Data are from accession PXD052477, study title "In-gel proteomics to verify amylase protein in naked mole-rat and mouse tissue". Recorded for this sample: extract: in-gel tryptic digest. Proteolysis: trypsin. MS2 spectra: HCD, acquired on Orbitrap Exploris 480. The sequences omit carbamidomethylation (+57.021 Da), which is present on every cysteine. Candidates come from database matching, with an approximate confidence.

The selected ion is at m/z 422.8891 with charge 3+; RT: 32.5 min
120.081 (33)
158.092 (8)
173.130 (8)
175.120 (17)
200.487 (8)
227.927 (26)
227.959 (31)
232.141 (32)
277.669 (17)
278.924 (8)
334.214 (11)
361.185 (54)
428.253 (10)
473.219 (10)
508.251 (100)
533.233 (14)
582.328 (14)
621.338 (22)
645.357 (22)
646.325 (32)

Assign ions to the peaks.
175.120 y1, 232.141 y2, 361.185 y3, 508.251 y4, 621.338 y5, 646.325 b6, 158.092 y1-NH3, 582.328 b6-CH4SO, 428.253 internal KEGL, 120.081 imm F

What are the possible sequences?
M(ox)AKEGLLFEGR
Certainty: 99%
Other contenders: none

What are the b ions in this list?
b6.

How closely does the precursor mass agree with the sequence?
Taking 422.8885 as the calculated m/z, the error equals +1.3 ppm.